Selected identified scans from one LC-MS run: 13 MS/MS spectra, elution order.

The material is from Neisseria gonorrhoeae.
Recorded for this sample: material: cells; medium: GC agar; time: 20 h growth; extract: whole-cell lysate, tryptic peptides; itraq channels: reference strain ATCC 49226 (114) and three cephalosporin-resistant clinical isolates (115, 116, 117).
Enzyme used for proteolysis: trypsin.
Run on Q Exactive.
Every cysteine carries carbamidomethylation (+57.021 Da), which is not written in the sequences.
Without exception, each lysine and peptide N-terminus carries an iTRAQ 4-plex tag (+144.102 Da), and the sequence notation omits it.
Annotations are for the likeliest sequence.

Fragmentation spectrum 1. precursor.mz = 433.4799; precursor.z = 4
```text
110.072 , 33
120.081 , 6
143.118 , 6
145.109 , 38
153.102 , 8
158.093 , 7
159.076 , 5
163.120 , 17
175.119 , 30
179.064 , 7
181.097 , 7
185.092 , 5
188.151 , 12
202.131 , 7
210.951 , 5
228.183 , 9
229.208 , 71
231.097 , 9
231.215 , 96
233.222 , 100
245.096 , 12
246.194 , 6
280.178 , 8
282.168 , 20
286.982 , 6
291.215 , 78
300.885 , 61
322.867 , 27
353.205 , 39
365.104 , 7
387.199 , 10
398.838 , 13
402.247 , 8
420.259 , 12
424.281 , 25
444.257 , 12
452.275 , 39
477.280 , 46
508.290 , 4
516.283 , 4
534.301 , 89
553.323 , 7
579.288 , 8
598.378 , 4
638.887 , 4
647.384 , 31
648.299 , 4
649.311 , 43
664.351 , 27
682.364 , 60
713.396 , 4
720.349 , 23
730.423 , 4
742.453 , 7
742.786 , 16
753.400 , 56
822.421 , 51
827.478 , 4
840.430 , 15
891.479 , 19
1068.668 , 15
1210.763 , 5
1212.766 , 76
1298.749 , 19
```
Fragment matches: 291.215 (y1 +K) | 420.259 (y2 +E) | 477.280 (y3 +G) | 534.301 (y4 +G) | 647.384 (y5 +L) | 891.479 (y7 +PM[+15.9949]) | 282.168 (b1 +H) | 353.205 (b2 +A) | 452.275 (b3 +V) | 553.323 (b4 +T) | 682.364 (b5 +E) | 753.400 (b6 +A) | 840.430 (b7 +S) | 402.247 (y2-H2O) | 730.423 (y6-CH4SO) | 827.478 (y7-CH4SO) | 664.351 (b5-H2O) | 822.421 (b7-H2O) | 424.281 (a3) | 159.076 (int. AS) | 185.092 (int. SP) | 231.097 (int. TE) | 245.096 (int. PM[+15.9949]) | 110.072 (immonium H) | 145.109 (whole tag)
ID: HAVTEASPM[+15.9949]LGGEK, very strong, 99%

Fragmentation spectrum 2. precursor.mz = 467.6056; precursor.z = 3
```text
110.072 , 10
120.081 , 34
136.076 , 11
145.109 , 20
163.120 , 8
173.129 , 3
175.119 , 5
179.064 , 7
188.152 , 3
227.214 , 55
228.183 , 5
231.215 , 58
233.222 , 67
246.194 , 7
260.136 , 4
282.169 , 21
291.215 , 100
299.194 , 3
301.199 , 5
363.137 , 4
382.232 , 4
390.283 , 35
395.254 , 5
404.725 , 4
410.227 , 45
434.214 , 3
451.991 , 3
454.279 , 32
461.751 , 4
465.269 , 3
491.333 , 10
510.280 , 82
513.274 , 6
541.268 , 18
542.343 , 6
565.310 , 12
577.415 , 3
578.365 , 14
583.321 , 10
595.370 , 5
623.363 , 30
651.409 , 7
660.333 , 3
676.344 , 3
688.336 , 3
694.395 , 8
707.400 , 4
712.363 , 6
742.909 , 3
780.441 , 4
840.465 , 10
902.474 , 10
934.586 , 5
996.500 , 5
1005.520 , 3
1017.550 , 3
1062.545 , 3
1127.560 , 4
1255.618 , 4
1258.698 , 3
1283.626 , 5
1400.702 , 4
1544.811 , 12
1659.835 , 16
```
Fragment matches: 291.215 (y1 +K) | 390.283 (y2 +V) | 491.333 (y3 +T) | 578.365 (y4 +S) | 707.400 (y5 +E) | 282.169 (b1 +H) | 395.254 (b2 +L) | 510.280 (b3 +D) | 623.363 (b4 +L) | 694.395 (b5 +A) | 595.370 (a4) | 110.072 (immonium H) | 145.109 (whole tag)
ID: HLDLAESTVK, very strong, 99%
Probably mixed in: HQMFEEYK [z=3] - 410.227 (b2) | 454.279 (y2) | 541.268 (b3) | 583.321 (y3) | 688.336 (b4) | 712.363 (y4)

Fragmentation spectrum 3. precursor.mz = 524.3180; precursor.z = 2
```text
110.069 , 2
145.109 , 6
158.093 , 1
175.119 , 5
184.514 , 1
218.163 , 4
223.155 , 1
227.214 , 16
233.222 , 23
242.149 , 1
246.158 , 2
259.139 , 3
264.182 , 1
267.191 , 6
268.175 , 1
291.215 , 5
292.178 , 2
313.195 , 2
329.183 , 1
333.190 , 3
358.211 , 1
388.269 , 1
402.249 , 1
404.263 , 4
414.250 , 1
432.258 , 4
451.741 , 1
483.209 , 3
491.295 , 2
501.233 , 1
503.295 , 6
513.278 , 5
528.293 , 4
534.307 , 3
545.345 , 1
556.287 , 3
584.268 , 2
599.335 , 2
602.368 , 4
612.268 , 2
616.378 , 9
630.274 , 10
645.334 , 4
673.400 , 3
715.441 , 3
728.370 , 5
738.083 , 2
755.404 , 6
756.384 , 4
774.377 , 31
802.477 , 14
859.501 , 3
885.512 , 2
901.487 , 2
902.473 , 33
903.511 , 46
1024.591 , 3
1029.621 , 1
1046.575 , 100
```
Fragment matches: 175.119 (y1 +R) | 503.295 (y5) | 616.378 (y6 +L) | 715.441 (y7 +V) | 802.477 (y8 +S) | 246.158 (b1 +T) | 333.190 (b2 +S) | 432.258 (b3 +V) | 545.345 (b4 +L) | 602.368 (b5 +G) | 673.400 (b6 +A) | 158.093 (y1-NH3) | 259.139 (y2-NH3) | 358.211 (y3-NH3) | 414.250 (b3-H2O) | 218.163 (a1) | 404.263 (a3) | 145.109 (whole tag)
ID: TSVLGAVTR, very strong, 99%

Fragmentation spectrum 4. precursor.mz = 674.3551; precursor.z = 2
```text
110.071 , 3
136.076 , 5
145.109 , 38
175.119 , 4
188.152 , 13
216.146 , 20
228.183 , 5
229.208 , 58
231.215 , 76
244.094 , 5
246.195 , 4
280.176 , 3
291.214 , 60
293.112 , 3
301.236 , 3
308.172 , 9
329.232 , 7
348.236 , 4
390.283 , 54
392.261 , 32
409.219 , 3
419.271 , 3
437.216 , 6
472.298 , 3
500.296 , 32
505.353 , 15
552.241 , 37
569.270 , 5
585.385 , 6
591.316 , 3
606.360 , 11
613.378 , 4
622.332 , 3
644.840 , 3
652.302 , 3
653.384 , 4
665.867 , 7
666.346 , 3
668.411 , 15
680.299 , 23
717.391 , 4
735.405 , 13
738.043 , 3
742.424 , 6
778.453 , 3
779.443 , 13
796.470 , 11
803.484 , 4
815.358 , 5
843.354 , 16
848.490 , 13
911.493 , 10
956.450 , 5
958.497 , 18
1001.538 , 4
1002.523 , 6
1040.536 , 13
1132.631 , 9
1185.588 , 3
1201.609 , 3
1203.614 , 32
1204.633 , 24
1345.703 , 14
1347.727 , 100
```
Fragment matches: 291.214 (y1 +K) | 392.261 (y2 +T) | 505.353 (y3 +L) | 668.411 (y4 +Y) | 796.470 (y5 +Q) | 911.493 (y6 +D) | 1040.536 (y7 +E) | 308.172 (b1 +Y) | 437.216 (b2 +E) | 552.241 (b3 +D) | 680.299 (b4 +Q) | 843.354 (b5 +Y) | 956.450 (b6 +L) | 778.453 (y5-H2O) | 779.443 (y5-NH3) | 280.176 (a1) | 409.219 (a2) | 652.302 (a4) | 136.076 (immonium Y) | 145.109 (whole tag)
ID: YEDQYLTK, very strong, 99%

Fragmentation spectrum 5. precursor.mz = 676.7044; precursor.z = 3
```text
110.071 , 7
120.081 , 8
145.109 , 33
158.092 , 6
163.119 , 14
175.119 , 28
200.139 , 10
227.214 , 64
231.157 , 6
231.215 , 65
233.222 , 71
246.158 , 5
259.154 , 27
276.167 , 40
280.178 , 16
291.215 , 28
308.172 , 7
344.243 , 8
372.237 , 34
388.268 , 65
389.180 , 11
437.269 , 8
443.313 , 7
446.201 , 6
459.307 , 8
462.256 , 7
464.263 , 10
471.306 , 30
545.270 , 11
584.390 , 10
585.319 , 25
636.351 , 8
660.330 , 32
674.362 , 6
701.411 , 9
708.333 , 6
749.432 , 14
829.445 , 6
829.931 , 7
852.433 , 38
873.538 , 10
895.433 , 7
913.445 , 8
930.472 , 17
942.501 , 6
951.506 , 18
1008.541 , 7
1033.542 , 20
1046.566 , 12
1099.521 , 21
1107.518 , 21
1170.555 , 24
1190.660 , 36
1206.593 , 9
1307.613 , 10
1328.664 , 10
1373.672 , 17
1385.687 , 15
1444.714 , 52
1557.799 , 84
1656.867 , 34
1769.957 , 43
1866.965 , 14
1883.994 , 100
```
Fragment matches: 175.119 (y1 +R) | 276.167 (y2 +T) | 660.330 (y6) | 930.472 (y8 +NR) | 1373.672 (y13) | 1444.714 (y14 +A) | 1557.799 (y15 +L) | 1656.867 (y16 +V) | 1769.957 (y17 +L) | 259.154 (b1 +N) | 372.237 (b2 +L) | 471.306 (b3 +V) | 584.390 (b4 +L) | 158.092 (y1-NH3) | 545.270 (y5-H2O) | 913.445 (y8-NH3) | 1099.521 (y10-NH3) | 1170.555 (y11-NH3) | 231.157 (a1) | 344.243 (a2) | 443.313 (a3) | 145.109 (whole tag)
ID: NLVLASVAGENRPSAETR, very strong, 99%

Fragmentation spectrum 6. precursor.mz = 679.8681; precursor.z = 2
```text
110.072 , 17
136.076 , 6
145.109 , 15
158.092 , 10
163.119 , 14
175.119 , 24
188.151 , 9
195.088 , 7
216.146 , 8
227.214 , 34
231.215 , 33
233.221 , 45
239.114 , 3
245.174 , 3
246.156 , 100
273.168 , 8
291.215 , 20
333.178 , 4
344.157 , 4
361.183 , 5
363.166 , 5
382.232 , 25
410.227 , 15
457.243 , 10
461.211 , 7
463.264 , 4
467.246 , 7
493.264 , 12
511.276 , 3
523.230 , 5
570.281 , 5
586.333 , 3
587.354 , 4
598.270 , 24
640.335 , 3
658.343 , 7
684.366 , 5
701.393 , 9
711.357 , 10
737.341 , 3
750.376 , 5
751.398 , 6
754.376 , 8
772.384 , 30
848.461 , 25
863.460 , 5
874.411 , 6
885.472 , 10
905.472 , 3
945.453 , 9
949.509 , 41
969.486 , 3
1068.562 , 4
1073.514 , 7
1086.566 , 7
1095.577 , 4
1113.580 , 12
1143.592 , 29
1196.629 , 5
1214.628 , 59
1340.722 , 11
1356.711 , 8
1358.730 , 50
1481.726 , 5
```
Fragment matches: 175.119 (y1 +R) | 246.156 (y2 +A) | 361.183 (y3 +D) | 587.354 (y5 +LL) | 701.393 (y6 +N) | 848.461 (y7 +F) | 949.509 (y8 +T) | 1086.566 (y9 +H) | 1143.592 (y10 +G) | 216.146 (b1 +A) | 273.168 (b2 +G) | 410.227 (b3 +H) | 511.276 (b4 +T) | 658.343 (b5 +F) | 772.384 (b6 +N) | 885.472 (b7 +L) | 1113.580 (b9 +LD) | 158.092 (y1-NH3) | 344.157 (y3-NH3) | 457.243 (y4-NH3) | 684.366 (y6-NH3) | 1068.562 (y9-H2O) | 493.264 (b4-H2O) | 640.335 (b5-H2O) | 754.376 (b6-H2O) | 1095.577 (b9-H2O) | 188.151 (a1) | 245.174 (a2) | 382.232 (a3) | 1358.730 (precursor) | 195.088 (int. GH) | 239.114 (int. HT) | 363.166 (int. TFN) | 110.072 (immonium H) | 145.109 (whole tag)
ID: AGHTFNLLDAR, very strong, 99%

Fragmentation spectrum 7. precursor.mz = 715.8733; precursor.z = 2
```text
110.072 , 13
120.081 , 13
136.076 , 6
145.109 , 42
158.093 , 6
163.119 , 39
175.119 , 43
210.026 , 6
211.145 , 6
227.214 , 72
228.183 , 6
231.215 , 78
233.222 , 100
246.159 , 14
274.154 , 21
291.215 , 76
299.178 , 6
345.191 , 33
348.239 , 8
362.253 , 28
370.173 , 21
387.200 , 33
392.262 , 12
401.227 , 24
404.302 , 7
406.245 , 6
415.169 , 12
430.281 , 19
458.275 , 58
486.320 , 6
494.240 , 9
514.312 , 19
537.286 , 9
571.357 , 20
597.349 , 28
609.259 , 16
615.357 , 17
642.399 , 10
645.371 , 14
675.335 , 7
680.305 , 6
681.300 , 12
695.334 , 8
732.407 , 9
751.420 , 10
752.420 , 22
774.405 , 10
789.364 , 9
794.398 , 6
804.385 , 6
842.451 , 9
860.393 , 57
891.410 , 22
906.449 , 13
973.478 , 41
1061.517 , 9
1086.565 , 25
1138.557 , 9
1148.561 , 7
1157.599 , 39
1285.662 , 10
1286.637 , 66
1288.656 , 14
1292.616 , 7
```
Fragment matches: 175.119 (y1 +R) | 387.200 (y3 +PD) | 789.364 (y6 +CIE) | 860.393 (y7 +A) | 973.478 (y8 +I) | 1086.565 (y9 +L) | 1157.599 (y10 +A) | 274.154 (b1 +E) | 345.191 (b2 +A) | 458.275 (b3 +L) | 571.357 (b4 +I) | 642.399 (b5 +A) | 158.093 (y1-NH3) | 370.173 (y3-NH3) | 246.159 (a1) | 430.281 (a3) | 145.109 (whole tag)
ID: EALIACIEPDR, very strong, 99%

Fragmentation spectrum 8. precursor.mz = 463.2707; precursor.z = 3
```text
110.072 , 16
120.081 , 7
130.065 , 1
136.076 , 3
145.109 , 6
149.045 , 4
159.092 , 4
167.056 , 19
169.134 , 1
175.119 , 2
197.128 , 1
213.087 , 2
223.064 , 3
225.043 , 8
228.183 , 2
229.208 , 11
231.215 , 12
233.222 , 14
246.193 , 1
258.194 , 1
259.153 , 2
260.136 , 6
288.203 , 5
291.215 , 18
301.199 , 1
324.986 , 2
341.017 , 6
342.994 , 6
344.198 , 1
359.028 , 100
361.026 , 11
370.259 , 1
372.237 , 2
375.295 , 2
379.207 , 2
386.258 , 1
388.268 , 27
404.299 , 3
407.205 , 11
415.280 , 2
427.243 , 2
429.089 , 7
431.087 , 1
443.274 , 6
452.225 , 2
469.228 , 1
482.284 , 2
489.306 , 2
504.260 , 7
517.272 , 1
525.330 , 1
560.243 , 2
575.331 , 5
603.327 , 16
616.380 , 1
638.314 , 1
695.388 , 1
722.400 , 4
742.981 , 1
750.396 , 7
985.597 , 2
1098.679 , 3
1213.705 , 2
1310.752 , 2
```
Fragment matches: 291.215 (y1 +K) | 388.268 (y2 +P) | 525.330 (y3 +H) | 260.136 (b1 +D) | 407.205 (b2 +F) | 504.260 (b3 +P) | 603.327 (b4 +V) | 750.396 (b5 +F) | 370.259 (y2-H2O) | 379.207 (a2) | 575.331 (a4) | 722.400 (a5) | 344.198 (int. FPV) | 110.072 (immonium H) | 120.081 (immonium F) | 145.109 (whole tag)
ID: DFPVFLHPK, very strong, 99%

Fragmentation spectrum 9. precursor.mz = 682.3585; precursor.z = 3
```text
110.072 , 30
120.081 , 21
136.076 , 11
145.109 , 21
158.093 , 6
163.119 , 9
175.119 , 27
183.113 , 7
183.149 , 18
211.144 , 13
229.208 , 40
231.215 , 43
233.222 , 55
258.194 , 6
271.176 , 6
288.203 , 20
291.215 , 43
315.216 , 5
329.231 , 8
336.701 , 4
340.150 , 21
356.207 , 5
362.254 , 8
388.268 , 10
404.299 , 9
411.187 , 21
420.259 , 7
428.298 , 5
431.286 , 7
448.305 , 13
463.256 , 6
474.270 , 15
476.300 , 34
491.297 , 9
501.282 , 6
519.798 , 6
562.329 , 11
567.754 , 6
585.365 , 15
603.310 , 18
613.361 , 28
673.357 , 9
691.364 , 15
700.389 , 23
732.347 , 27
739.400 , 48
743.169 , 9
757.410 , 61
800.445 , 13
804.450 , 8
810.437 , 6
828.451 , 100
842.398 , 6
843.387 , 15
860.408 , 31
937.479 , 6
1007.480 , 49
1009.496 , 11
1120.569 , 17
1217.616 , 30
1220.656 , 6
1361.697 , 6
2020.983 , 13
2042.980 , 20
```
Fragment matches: 175.119 (y1 +R) | 288.203 (y2 +L) | 474.270 (y4 +GE) | 603.310 (y5 +E) | 732.347 (y6 +E) | 860.408 (y7 +Q) | 1007.480 (y8 +F) | 1120.569 (y9 +L) | 1217.616 (y10 +P) | 258.194 (b1 +L) | 329.231 (b2 +A) | 476.300 (b3 +F) | 613.361 (b4 +H) | 700.389 (b5 +S) | 757.410 (b6 +G) | 828.451 (b7 +A) | 463.256 (b8(2+) +P) | 519.798 (b9(2+) +L) | 158.093 (y1-NH3) | 271.176 (y2-NH3) | 842.398 (y7-H2O) | 843.387 (y7-NH3) | 739.400 (b6-H2O) | 810.437 (b7-H2O) | 448.305 (a3) | 585.365 (a4) | 183.149 (int. PL-CO) | 211.144 (int. PL) | 110.072 (immonium H) | 120.081 (immonium F) | 145.109 (whole tag)
ID: LAFHSGAPLFQEEGELR, very strong, 99%

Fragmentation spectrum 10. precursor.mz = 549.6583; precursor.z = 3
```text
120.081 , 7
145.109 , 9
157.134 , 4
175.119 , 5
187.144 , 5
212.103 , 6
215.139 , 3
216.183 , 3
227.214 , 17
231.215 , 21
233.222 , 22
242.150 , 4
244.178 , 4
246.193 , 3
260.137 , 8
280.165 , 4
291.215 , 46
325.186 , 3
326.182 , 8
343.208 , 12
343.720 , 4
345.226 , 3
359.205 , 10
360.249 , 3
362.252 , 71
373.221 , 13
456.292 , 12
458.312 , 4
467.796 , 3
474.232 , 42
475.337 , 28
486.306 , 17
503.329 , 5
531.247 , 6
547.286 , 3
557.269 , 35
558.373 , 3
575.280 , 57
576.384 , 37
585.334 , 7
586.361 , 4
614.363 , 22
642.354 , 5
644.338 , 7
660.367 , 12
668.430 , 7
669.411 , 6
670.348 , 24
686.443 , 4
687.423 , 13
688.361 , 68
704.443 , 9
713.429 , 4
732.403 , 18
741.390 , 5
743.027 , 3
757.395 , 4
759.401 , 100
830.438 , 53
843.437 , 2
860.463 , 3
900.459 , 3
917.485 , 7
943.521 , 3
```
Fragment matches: 291.215 (y1 +K) | 362.252 (y2 +A) | 475.337 (y3 +L) | 576.384 (y4 +T) | 704.443 (y5 +Q) | 244.178 (b1 +V) | 359.205 (b2 +D) | 474.232 (b3 +D) | 575.280 (b4 +T) | 688.361 (b5 +L) | 759.401 (b6 +A) | 830.438 (b7 +A) | 943.521 (b8 +L) | 345.226 (y2-NH3) | 458.312 (y3-NH3) | 558.373 (y4-H2O) | 343.720 (y5-H2O(2+)) | 557.269 (b4-H2O) | 670.348 (b5-H2O) | 741.390 (b6-H2O) | 216.183 (a1) | 547.286 (a4) | 660.367 (a5) | 187.144 (int. TL-CO) | 215.139 (int. TL) | 242.150 (int. LQ) | 145.109 (whole tag)
ID: VDDTLAALQTLAK, very strong, 99%

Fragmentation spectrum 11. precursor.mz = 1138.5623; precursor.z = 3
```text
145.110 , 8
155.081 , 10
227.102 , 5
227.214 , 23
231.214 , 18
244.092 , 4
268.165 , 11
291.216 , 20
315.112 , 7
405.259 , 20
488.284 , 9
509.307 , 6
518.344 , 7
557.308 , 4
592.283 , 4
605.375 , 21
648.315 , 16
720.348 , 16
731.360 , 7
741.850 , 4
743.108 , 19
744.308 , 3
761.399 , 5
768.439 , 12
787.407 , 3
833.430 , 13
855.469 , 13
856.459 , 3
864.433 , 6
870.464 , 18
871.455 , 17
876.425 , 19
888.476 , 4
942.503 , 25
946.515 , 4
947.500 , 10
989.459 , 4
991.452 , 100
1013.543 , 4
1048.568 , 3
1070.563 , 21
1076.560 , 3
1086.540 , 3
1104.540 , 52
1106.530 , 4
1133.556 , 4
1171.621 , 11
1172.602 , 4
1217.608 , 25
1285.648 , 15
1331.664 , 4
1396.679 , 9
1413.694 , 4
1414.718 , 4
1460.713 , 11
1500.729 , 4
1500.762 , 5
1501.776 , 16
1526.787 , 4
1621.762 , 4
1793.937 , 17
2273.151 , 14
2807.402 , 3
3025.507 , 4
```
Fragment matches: 291.216 (y1 +K) | 405.259 (y2 +N) | 518.344 (y3 +I) | 605.375 (y4 +S) | 768.439 (y5 +Y) | 855.469 (y6 +S) | 942.503 (y7 +S) | 1013.543 (y8 +A) | 1070.563 (y9 +G) | 1171.621 (y10 +T) | 1285.648 (y11 +N) | 1413.694 (y12 +Q) | 1526.787 (y13 +L) | 1793.937 (y16 +PGL) | 488.284 (b3 +LTE) | 648.315 (b4 +C) | 761.399 (b5 +L) | 876.425 (b6 +D) | 991.452 (b7 +D) | 1104.540 (b8 +I) | 1217.608 (b9 +L) | 1331.664 (b10 +N) | 1460.713 (b11 +E) | 1396.679 (y12-NH3) | 888.476 (y16-H2O(2+)) | 1086.540 (b8-H2O) | 155.081 (int. PG) | 244.092 (int. NE) | 268.165 (int. PGL) | 315.112 (int. CPG) | 509.307 (int. PGLLQ) | 145.110 (whole tag)
ID: LTECLDDILNECPGLLQNTGASSYSINK, very strong, 99%

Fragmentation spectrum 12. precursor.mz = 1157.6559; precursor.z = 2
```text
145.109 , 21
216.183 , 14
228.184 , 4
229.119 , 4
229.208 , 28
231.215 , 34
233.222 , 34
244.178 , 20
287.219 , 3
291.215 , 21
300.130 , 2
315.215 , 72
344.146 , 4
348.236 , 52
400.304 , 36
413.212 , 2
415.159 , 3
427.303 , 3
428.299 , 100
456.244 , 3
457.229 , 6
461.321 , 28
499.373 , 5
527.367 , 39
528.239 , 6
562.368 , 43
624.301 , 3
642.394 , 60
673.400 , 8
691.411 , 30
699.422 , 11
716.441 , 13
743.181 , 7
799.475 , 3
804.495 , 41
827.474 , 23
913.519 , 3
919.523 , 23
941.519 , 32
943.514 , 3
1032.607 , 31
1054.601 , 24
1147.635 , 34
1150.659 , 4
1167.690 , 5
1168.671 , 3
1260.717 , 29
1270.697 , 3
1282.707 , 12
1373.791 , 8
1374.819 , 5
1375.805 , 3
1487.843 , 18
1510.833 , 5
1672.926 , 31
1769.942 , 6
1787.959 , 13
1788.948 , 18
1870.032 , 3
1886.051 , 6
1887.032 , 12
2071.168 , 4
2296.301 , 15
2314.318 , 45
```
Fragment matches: 291.215 (y1 +K) | 348.236 (y2 +G) | 461.321 (y3 +L) | 562.368 (y4 +T) | 691.411 (y5 +E) | 804.495 (y6 +I) | 919.523 (y7 +D) | 1032.607 (y8 +L) | 1147.635 (y9 +D) | 1260.717 (y10 +L) | 1373.791 (y11 +L) | 1487.843 (y12 +N) | 1672.926 (y14 +GQ) | 1787.959 (y15 +D) | 1887.032 (y16 +V) | 244.178 (b1 +V) | 315.215 (b2 +A) | 428.299 (b3 +I) | 527.367 (b4 +V) | 642.394 (b5 +D) | 699.422 (b6 +G) | 827.474 (b7 +Q) | 941.519 (b8 +N) | 1054.601 (b9 +L) | 1167.690 (b10 +L) | 1282.707 (b11 +D) | 1510.833 (b13 +LD) | 673.400 (y5-H2O) | 1769.942 (y15-H2O) | 1150.659 (b10-NH3) | 216.183 (a1) | 287.219 (a2) | 400.304 (a3) | 499.373 (a4) | 799.475 (a7) | 913.519 (a8) | 2314.318 (precursor) | 229.119 (int. LD) | 300.130 (int. GQN) | 344.146 (int. DLD) | 413.212 (int. GQNL) | 415.159 (int. DGQN) | 456.244 (int. NLLD) | 457.229 (int. LDLD) | 145.109 (whole tag) | 1788.948 (y15 iso1)
ID: VAIVDGQNLLDLDIETLGK, very strong, 99%

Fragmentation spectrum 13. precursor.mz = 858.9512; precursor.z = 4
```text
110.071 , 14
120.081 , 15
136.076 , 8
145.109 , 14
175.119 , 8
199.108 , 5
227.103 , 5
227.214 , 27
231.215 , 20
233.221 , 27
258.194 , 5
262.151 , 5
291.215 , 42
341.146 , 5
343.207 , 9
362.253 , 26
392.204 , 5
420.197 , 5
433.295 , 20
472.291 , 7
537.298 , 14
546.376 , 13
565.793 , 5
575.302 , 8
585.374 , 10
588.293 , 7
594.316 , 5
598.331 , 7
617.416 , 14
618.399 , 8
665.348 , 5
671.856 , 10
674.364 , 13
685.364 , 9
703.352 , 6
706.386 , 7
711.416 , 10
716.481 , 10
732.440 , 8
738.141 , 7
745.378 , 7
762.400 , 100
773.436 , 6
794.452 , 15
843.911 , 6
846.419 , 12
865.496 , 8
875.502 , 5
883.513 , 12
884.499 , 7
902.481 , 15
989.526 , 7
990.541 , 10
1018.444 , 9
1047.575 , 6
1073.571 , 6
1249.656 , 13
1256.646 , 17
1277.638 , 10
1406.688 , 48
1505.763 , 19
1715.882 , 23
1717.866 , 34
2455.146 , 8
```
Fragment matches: 291.215 (y1 +K) | 362.253 (y2 +A) | 433.295 (y3 +A) | 546.376 (y4 +L) | 617.416 (y5 +A) | 716.481 (y6 +V) | 258.194 (b1 +L) | 598.331 (b4 +PEN) | 711.416 (b5 +L) | 883.513 (b7 +TA) | 1256.646 (b10 +MQN) | 794.452 (b6-H2O) | 865.496 (b7-H2O) | 341.146 (int. PEN) | 120.081 (immonium F) | 145.109 (whole tag)
ID: LPENLTAMQNIAIFM[+15.9949]DNPDEGEIVALAAK, strong, 90%